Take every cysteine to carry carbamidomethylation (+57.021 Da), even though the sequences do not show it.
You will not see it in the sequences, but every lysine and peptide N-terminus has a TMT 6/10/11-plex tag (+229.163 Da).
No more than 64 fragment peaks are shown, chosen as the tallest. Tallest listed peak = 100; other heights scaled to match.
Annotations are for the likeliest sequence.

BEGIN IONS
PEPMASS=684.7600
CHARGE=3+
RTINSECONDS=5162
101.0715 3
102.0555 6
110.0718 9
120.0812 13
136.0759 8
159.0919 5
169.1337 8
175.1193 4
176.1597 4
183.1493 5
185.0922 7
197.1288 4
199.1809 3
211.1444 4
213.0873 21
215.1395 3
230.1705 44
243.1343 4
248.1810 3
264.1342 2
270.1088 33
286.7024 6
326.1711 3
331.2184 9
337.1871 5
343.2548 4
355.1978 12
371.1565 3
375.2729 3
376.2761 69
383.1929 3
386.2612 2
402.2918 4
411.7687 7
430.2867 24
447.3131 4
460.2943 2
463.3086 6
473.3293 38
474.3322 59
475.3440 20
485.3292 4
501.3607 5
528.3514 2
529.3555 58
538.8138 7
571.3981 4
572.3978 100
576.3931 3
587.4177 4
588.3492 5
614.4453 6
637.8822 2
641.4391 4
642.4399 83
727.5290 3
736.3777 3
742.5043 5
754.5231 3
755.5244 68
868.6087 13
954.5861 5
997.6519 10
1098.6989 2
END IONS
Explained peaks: 102.0555 (imm. E) | 169.1337 (PV-CO internal) | 183.1493 (IP-CO internal) | 185.0922 (PD-CO internal) | 197.1288 (PV internal) | 211.1444 (IP internal) | 213.0873 (PD internal) | 215.1395 (IE-CO internal) | 230.1705 (intact tag) | 243.1343 (IE internal) | 270.1088 (PDG internal) | 286.7024 (y3(2+)) | 331.2184 (b1) | 371.1565 (TPDG internal) | 376.2761 (y1) | 383.1929 (PDGI internal) | 402.2918 (a2) | 430.2867 (b2) | 475.3440 (y2) | 501.3607 (a3) | 529.3555 (b3) | 572.3978 (y3) | 614.4453 (a4) | 642.4399 (b4) | 727.5290 (a5) | 742.5043 (y5) | 755.5244 (b5) | 868.6087 (b6) | 954.5861 (y7) | 997.6519 (b7) | 1098.6989 (b8)
Candidate peptides:
  TVVILIETPDGIPVK | 0.90
Chemical formula: C90[13C]8H168N18[15N]2O26
Monoisotopic mass: 2051.2648 Da
Share of listed intensity explained: 72%
Backbone bonds with an ion: 12 of 14
Observed mass: 2051.258 Da

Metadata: Species sampled: Mus musculus. The sample: material: skeletal muscle. Cleaved with trypsin. These spectra were measured on Q Exactive HF.